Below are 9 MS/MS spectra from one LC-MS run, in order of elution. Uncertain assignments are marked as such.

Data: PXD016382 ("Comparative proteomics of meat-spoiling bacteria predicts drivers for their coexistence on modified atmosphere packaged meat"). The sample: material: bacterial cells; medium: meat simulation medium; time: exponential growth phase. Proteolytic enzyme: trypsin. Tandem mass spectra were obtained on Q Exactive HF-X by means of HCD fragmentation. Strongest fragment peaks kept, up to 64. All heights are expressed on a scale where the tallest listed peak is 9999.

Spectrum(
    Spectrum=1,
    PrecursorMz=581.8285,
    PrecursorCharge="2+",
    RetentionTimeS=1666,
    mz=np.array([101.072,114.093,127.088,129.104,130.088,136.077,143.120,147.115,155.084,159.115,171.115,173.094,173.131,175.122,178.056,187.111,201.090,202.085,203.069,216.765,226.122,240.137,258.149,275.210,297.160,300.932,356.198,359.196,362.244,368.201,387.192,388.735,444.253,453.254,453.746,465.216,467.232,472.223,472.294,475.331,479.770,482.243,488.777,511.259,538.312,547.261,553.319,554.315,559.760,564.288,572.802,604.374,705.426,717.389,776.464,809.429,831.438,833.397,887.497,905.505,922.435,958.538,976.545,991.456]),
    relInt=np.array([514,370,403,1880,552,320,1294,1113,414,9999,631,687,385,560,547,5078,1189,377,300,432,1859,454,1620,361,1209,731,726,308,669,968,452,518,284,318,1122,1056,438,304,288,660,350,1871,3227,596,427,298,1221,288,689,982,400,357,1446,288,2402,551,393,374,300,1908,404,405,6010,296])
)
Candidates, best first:
1) KEEQLSSLTK (0.70)
2) KEEMQLTRK (0.15)
More than one sequence is compatible with the scan.
Explained peaks under the best match:
* 147.115 = y1
* 776.464 = y7
* 388.735 = y7++
* 905.505 = y8
* 453.254 = y8++
* 258.149 = b2
* 387.192 = b3
* 129.104 = y1-H2O
* 130.088 = y1-NH3
* 887.497 = y8-H2O
* 444.253 = y8-H2O++
* 240.137 = b2-H2O
* 359.196 = a3
* 101.072 = immonium Q

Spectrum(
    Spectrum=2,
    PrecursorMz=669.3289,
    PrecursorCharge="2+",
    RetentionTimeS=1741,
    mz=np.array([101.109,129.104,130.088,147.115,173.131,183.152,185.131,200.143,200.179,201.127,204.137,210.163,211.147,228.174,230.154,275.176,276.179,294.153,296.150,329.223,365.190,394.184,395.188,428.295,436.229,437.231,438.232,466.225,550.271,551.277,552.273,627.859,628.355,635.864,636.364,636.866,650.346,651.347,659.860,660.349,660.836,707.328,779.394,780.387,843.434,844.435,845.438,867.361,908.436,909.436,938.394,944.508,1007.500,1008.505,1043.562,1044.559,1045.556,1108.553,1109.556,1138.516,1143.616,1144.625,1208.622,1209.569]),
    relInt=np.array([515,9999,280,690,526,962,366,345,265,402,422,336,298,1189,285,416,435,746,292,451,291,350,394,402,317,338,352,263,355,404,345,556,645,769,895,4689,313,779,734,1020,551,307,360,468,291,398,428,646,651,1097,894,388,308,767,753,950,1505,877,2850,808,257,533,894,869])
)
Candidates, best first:
1) KASLAC(+57.02)VEC(+57.02)GSR (0.90)
Order taken from the database: K1-A2, S3-L4, C6-R12
Explained peaks:
* 867.361 = y7
* 938.394 = y8
* 1138.516 = y10
* 200.143 = b2
* 101.109 = a1

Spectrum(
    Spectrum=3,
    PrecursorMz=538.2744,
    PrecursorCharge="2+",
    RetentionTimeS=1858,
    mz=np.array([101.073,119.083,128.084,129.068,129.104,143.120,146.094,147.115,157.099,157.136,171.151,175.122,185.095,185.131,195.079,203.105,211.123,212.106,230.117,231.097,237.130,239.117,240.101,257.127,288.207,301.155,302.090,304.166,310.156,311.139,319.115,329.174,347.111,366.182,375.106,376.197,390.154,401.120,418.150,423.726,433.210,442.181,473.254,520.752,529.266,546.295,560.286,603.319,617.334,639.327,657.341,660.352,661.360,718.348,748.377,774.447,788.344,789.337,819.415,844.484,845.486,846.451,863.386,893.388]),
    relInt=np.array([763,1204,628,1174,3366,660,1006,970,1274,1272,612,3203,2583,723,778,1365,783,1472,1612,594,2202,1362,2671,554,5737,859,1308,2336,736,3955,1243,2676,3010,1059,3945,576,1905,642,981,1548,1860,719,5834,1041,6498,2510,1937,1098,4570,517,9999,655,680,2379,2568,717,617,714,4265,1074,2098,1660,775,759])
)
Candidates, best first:
1) QQAMAIEER (0.99)
Order taken from the database: none
Explained peaks:
* 175.122 = y1
* 304.166 = y2
* 433.210 = y3
* 546.295 = y4
* 617.334 = y5
* 748.377 = y6
* 819.415 = y7
* 257.127 = b2
* 366.182 = y6-NH3++
* 239.117 = b2-H2O
* 240.101 = b2-NH3
* 310.156 = b3-H2O
* 311.139 = b3-NH3
* 442.181 = b4-NH3
* 101.073 = a1
* 529.266 = precursor-H2O++

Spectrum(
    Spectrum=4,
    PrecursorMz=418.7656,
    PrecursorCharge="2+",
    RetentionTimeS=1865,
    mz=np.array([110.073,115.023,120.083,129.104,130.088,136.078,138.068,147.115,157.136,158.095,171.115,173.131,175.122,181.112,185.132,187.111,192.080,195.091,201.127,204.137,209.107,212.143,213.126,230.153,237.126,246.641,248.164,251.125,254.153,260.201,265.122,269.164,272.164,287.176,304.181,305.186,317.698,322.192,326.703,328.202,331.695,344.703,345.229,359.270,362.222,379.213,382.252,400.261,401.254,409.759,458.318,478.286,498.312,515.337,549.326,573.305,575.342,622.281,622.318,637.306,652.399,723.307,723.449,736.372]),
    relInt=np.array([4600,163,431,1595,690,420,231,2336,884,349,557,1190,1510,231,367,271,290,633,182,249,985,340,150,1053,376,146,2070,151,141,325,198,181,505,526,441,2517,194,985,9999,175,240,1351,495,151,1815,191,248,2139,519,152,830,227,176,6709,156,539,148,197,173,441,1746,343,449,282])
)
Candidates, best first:
1) LAHGLGIR (0.99)
Order taken from the database: none
Explained peaks:
* 175.122 = y1
* 345.229 = y3
* 458.318 = y4
* 515.337 = y5
* 652.399 = y6
* 326.703 = y6++
* 362.222 = y7++
* 185.132 = b2
* 322.192 = b3
* 379.213 = b4
* 549.326 = b6
* 158.095 = y1-NH3
* 328.202 = y3-NH3
* 498.312 = y5-NH3
* 304.181 = b3-H2O
* 157.136 = a2
* 409.759 = precursor-H2O++
* 171.115 = internal GL
* 181.112 = internal AH-CO
* 195.091 = internal HG
* 209.107 = internal AH
* 110.073 = immonium H

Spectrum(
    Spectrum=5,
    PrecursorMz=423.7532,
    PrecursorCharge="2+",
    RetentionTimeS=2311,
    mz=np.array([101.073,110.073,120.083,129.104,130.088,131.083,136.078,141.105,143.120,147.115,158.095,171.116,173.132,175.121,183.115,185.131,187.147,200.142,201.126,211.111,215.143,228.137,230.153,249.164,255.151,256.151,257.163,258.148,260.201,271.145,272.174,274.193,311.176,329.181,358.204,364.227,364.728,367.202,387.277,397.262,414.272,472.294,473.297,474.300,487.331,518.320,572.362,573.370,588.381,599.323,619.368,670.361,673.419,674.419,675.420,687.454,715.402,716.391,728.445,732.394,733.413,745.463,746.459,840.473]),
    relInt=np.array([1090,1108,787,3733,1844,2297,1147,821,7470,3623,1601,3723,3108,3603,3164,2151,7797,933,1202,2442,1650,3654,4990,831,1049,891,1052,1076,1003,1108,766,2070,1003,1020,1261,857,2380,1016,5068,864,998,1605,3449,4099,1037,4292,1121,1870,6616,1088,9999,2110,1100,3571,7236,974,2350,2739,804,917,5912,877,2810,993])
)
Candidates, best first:
1) LNTMIVR (0.99)
Order taken from the database: none
Explained peaks:
* 175.121 = y1
* 274.193 = y2
* 387.277 = y3
* 518.320 = y4
* 619.368 = y5
* 733.413 = y6
* 228.137 = b2
* 158.095 = y1-NH3
* 257.163 = y2-NH3
* 715.402 = y6-H2O
* 716.391 = y6-NH3
* 358.204 = y6-H2O++
* 211.111 = b2-NH3
* 311.176 = b3-H2O
* 200.142 = a2

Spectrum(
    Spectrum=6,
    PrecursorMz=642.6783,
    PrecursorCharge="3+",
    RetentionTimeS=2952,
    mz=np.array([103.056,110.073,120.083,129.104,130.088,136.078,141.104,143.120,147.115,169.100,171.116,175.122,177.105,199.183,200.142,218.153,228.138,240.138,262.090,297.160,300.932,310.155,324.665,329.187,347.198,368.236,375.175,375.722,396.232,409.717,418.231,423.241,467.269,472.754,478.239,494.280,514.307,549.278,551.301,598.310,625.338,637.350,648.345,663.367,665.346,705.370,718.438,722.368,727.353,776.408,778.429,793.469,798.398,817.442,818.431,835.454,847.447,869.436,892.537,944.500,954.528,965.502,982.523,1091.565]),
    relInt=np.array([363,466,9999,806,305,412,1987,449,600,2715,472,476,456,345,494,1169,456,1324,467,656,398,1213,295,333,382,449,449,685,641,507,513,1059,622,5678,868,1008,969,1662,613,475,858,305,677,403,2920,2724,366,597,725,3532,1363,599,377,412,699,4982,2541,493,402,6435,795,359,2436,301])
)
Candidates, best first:
1) TAHLAGNIGFPAAGVAMEAK (0.99)
Order taken from the database: T1-H3
Explained peaks:
* 147.115 = y1
* 218.153 = y2
* 347.198 = y3
* 478.239 = y4
* 549.278 = y5
* 648.345 = y6
* 705.370 = y7
* 776.408 = y8
* 847.447 = y9
* 944.500 = y10
* 472.754 = y10++
* 1091.565 = y11
* 310.155 = b3
* 423.241 = b4
* 494.280 = b5
* 551.301 = b6
* 665.346 = b7
* 778.429 = b8
* 835.454 = b9
* 418.231 = b9++
* 982.523 = b10
* 129.104 = y1-H2O
* 130.088 = y1-NH3
* 200.142 = y2-H2O
* 329.187 = y3-H2O
* 324.665 = b7-NH3++
* 817.442 = b9-H2O
* 818.431 = b9-NH3
* 409.717 = b9-NH3++
* 965.502 = b10-NH3
* 637.350 = a7
* 954.528 = a10
* 141.104 = internal PA-CO
* 143.120 = internal IG-CO
* 169.100 = internal PA
* 171.116 = internal IG
* 228.138 = internal NI
* 240.138 = internal PAA
* 297.160 = internal PAAG
* 396.232 = internal PAAGV
* 467.269 = internal PAAGVA
* 110.073 = immonium H
* 120.083 = immonium F

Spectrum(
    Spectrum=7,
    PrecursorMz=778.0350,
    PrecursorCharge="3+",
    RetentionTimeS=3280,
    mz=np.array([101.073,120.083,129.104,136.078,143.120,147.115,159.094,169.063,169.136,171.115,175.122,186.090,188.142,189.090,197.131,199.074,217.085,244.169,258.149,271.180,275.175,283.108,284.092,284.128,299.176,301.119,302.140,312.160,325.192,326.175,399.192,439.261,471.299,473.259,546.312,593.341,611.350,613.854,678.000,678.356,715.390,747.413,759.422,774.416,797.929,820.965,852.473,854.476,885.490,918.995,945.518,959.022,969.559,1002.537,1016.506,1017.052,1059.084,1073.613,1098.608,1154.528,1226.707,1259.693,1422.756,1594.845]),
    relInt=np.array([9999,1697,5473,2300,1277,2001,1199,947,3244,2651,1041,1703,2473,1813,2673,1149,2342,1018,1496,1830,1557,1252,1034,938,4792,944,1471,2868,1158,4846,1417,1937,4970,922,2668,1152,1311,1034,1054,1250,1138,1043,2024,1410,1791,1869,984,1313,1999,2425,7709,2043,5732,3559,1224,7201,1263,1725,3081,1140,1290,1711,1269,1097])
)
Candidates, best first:
1) QGDPGATQFYLSM(+15.99)EDELMKR (0.30)
2) QGDPGATQFYLSMEDELM(+15.99)KR (0.30)
Same sequence; the site is what is uncertain.
Explained peaks under the best match:
* 175.122 = y1
* 1154.528 = y9
* 186.090 = b2
* 301.119 = b3
* 169.063 = b2-NH3
* 283.108 = b3-H2O
* 284.092 = b3-NH3
* 101.073 = a1
* 120.083 = immonium F
* 136.078 = immonium Y

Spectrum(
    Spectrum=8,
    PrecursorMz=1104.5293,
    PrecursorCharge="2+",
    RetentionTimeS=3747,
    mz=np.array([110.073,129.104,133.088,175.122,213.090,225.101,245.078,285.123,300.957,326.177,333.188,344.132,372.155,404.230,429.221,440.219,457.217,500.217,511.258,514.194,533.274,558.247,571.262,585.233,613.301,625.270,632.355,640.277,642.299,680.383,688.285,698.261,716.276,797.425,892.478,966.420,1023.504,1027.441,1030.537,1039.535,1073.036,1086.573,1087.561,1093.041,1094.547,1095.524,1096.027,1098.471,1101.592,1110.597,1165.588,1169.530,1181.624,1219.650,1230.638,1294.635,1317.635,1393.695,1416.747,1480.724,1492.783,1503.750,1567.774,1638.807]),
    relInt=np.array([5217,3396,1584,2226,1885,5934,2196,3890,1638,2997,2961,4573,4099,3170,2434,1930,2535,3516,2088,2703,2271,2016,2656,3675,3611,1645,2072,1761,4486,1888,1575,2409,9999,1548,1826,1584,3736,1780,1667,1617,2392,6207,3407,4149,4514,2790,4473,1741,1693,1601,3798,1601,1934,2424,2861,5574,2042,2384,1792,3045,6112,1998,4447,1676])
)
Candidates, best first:
1) HSSSDAMPDVAAIEALIQSHE (0.99)
Order taken from the database: H1-S2, S3-D5, P8-V10, A12-E14, A15-L16, H20-E21
Explained peaks:
* 285.123 = y2
* 372.155 = y3
* 500.217 = y4
* 613.301 = y5
* 797.425 = y7
* 1110.597 = y10
* 1181.624 = y11
* 1492.783 = y14
* 225.101 = b2
* 514.194 = b5
* 585.233 = b6
* 716.276 = b7
* 1098.471 = b11
* 698.261 = b7-H2O
* 688.285 = a7
* 1095.524 = precursor-H2O++
* 1096.027 = precursor-NH3++
* 344.132 = internal MPD
* 110.073 = immonium H

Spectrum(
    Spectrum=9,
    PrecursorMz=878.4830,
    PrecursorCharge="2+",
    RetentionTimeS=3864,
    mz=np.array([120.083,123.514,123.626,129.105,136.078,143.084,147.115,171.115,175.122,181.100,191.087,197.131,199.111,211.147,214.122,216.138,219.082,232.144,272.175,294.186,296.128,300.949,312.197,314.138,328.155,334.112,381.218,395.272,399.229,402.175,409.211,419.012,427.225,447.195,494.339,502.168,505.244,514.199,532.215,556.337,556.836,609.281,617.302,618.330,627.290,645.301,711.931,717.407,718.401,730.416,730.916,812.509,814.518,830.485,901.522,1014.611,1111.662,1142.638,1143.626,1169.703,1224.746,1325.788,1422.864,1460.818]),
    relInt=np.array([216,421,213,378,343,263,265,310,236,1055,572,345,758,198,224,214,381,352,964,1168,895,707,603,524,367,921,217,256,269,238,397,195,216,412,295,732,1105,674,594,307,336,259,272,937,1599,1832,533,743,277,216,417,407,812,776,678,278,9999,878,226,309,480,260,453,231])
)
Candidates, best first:
1) SMDPTLPLALVIGSEGR (0.99)
Order taken from the database: S1-M2, L10-V11, G13-E15
Explained peaks:
* 175.122 = y1
* 232.144 = y2
* 505.244 = y5
* 618.330 = y6
* 830.485 = y8
* 901.522 = y9
* 1014.611 = y10
* 1111.662 = y11
* 556.337 = y11++
* 1224.746 = y12
* 1325.788 = y13
* 1422.864 = y14
* 711.931 = y14++
* 219.082 = b2
* 334.112 = b3
* 532.215 = b5
* 645.301 = b6
* 514.199 = b5-H2O
* 627.290 = b6-H2O
* 191.087 = a2
* 617.302 = a6
* 171.115 = internal IG
* 181.100 = internal PT-H2O
* 199.111 = internal PT
* 211.147 = internal LP
* 294.186 = internal PTL-H2O
* 296.128 = internal DPT-H2O
* 312.197 = internal PTL
* 314.138 = internal DPT
* 395.272 = internal LPLA
* 427.225 = internal DPTL
* 494.339 = internal PLALV
* 556.836 = y11++ 13C